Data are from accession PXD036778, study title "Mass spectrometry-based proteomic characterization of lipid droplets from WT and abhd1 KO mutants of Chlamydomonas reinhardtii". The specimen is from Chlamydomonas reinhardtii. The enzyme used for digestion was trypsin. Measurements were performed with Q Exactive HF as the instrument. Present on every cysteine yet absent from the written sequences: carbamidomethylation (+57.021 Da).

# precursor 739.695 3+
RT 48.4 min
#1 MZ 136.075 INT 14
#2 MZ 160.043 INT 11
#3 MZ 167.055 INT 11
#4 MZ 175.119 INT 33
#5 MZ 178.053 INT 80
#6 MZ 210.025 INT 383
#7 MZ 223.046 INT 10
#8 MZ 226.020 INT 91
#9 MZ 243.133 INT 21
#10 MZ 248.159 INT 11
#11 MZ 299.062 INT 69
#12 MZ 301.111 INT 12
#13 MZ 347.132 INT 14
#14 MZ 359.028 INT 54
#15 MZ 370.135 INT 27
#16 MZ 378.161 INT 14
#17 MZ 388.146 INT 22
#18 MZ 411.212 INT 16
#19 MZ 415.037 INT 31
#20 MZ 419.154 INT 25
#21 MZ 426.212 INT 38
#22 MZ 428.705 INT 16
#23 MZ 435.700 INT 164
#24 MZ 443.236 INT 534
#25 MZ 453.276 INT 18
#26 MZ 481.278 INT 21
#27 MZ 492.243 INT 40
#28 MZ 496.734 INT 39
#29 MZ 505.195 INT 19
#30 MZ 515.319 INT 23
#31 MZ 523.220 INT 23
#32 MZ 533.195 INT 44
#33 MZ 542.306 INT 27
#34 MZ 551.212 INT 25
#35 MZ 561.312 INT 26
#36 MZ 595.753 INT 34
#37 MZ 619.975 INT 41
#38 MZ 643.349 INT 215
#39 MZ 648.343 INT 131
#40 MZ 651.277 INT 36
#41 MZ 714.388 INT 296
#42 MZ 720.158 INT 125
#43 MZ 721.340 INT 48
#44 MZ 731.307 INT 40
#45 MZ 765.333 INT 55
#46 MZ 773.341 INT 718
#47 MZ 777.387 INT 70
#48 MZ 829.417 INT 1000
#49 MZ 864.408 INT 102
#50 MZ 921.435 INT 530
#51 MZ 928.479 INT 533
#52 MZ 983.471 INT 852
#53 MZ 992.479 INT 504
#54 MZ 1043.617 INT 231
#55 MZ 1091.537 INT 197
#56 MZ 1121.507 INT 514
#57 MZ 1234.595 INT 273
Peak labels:
- y1, 175.119
- int LE, 243.133
- b8^2, 435.700
- b9^2, 492.243
- y11^2, 496.734
- y6, 561.312
- y7, 648.343
- b7, 773.341
- y8, 777.387
- y9, 864.408
- y10, 921.435
- b9, 983.471
- y11, 992.479
- y12, 1121.507
- y13, 1234.595
Candidate: RESGVEDPLLEAGSESGGGSKR (prob. 0.99)
Modified residues: none; Theoretical neutral mass: 2216.0669 Da; Explained intensity: 47%; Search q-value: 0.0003; Source protein: EamA domain-containing protein (CHLRE_16g689423v5, A0A2K3CW80); Position in protein: 75-96; Species: Chlamydomonas reinhardtii; Order taken from the database: R1-D7, G17-K21